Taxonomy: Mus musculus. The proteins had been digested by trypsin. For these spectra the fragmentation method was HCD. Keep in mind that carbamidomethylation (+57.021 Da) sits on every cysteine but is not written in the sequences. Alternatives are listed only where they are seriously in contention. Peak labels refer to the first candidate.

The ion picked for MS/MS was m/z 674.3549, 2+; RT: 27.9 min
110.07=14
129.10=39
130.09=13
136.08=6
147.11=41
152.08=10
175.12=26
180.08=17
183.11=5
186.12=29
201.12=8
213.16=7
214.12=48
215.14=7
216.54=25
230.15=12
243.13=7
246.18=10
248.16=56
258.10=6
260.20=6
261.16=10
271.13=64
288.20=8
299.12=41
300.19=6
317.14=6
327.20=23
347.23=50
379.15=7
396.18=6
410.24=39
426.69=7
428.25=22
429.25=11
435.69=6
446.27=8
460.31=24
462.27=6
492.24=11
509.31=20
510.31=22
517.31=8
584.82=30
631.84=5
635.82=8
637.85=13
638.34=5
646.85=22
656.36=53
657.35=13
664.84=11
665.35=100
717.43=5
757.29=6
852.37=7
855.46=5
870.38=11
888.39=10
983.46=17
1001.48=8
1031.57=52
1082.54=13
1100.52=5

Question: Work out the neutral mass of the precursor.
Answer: Neutral mass: 1346.695 Da; formula: (m/z − 1.00728) × 2.

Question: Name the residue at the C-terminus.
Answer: K, that is, lysine.

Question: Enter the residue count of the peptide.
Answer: Peptide length = 12 residues.

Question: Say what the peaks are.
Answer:
110.07 Imm-H
129.10 y1-H2O+
130.09 y1-NH3+
147.11 y1+
152.08 a1+
180.08 b1+
183.11 int(SI-H2O)
201.12 int(SI)
213.16 int(LV)
230.15 y2-H2O+
248.16 y2+
299.12 b2-H2O+
317.14 b2+
347.23 y3+
379.15 b7-H2O++
435.69 b8-H2O++
460.31 y4+
492.24 b9-H2O++
584.82 y11++
665.35 precursor-H2O++
870.38 b8-H2O+
888.39 b8+
983.46 b9-H2O+
1001.48 b9+
1031.57 y10+
1082.54 b10-H2O+

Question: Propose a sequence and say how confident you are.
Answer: (+42.01)-HHGQEGSILVTK
ID confidence: probable